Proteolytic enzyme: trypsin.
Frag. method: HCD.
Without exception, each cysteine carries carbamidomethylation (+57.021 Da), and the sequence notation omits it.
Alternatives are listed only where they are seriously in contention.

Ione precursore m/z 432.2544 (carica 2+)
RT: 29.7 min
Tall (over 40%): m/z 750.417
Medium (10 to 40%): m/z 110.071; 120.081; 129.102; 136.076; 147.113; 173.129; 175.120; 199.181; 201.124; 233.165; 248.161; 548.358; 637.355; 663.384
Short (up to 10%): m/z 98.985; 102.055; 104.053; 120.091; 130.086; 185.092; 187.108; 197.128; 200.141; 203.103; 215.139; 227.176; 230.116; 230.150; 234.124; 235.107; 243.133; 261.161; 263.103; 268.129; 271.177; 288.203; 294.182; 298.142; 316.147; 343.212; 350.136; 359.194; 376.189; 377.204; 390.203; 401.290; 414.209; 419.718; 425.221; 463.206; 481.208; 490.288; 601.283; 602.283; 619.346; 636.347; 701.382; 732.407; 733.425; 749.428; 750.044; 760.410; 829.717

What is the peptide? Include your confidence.
ISDFILR
Match confidence: 99%

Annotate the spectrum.
y1 at 175.120; y2 at 288.203; y3 at 401.290; y4 at 548.358; y5 at 663.384; y6 at 750.417; b2 at 201.124; y2-NH3 at 271.177; y6-H2O at 732.407; b3-H2O at 298.142; a2 at 173.129; internal-IL-CO at 199.181; internal-IL at 227.176; internal-FI-CO at 233.165; internal-DF-CO at 235.107; internal-FI at 261.161; internal-DF at 263.103; internal-SDF at 350.136; internal-DFI at 376.189; F immonium at 120.081

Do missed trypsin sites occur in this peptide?
No, none.